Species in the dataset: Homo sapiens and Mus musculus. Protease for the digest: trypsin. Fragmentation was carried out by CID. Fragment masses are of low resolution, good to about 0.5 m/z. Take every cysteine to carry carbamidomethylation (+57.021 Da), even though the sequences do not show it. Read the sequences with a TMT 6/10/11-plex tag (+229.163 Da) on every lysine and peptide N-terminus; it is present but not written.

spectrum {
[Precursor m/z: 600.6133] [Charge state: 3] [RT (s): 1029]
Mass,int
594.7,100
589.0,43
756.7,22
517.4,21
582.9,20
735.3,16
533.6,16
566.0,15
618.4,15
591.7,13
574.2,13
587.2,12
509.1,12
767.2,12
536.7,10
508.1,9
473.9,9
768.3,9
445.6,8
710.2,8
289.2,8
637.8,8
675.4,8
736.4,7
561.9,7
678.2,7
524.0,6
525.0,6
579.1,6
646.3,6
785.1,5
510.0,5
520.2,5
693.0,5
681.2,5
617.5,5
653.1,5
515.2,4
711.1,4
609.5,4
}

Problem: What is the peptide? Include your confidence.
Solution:
1) GGGNYGPGGSGGSGGYGGR 99%

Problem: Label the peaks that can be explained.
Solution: y3 (289.2), b9++ (473.9), b10-H2O++ (508.1), y5 (509.1), y5 M+1 (510.0), b4 (515.2), b10++ (517.4), y13++ (533.6), b11-H2O++ (536.7), y14++ (561.9), y6 (566.0), b12++ (574.2), p-H2O+++ (594.7), b14++ (646.3), y7 (653.1), b5 (678.2), y8 (710.2), y8 M+1 (711.1), b6 (735.3), b6 M+1 (736.4), y9 (767.2)

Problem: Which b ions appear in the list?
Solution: b4, b5, b6, b9, b10, b12 and b14.

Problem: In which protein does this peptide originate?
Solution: Heterogeneous nuclear ribonucleoproteins A2/B1 (HNRNPA2B1, P22626, Homo sapiens), residues 332 to 350; it is shared, with other genes numbering 1.

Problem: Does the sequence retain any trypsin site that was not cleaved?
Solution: No missed cleavages.

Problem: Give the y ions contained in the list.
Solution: y3, y5, y6, y7, y8, y9, y13 and y14.